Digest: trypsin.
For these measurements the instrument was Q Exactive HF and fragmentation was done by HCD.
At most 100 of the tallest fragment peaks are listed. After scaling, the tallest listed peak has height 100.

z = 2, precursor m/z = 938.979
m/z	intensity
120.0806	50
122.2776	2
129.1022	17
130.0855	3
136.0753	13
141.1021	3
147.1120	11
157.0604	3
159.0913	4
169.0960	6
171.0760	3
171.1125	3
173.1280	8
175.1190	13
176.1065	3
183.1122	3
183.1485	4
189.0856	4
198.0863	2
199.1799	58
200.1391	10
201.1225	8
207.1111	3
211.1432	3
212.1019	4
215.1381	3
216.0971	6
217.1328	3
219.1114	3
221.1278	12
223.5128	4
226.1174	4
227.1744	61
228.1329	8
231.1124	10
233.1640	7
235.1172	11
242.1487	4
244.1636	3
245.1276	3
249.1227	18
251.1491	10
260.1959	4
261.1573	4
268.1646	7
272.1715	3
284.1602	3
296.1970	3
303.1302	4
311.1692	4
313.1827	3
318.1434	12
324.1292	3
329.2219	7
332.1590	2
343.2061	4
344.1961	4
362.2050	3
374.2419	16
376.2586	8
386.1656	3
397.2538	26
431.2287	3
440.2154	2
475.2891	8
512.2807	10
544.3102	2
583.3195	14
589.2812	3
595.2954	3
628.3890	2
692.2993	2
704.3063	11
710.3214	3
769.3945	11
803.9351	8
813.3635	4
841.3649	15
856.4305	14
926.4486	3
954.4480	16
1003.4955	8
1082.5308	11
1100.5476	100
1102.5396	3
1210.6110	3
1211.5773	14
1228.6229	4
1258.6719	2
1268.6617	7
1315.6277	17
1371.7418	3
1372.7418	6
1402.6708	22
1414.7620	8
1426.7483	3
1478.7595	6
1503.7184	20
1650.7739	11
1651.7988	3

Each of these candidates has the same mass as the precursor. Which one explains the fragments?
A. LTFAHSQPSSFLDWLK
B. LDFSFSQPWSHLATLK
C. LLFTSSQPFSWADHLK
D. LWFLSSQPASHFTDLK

LLFTSSQPFSWADHLK, candidate C.

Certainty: very high
Interpreted peaks:
- imm F, 120.08
- y1-H2O, 129.10
- y1-NH3, 130.09
- y1, 147.11
- imm W, 159.09
- TS-H2O internal, 171.08
- TS internal, 189.09
- SQ-H2O internal, 198.09
- a2, 199.18
- SQ internal, 216.10
- PF-CO internal, 217.13
- FT-CO internal, 221.13
- QP internal, 226.12
- b2, 227.17
- FT-H2O internal, 231.11
- LF-CO internal, 233.16
- PF internal, 245.13
- FT internal, 249.12
- HL internal, 251.15
- y2, 260.20
- LF internal, 261.16
- SSQ internal, 303.13
- ADH internal, 324.13
- PFS internal, 332.16
- LFT-H2O internal, 344.20
- LFT internal, 362.21
- b3, 374.24
- y3, 397.25
- b4, 475.29
- y4, 512.28
- b5-H2O, 544.31
- y5, 583.32
- y6, 769.39
- y7, 856.43
- y8, 1003.50
- y9-H2O, 1082.53
- y9, 1100.55
- y10-NH3, 1211.58
- y11, 1315.63
- y12, 1402.67
- y13, 1503.72
- y14, 1650.77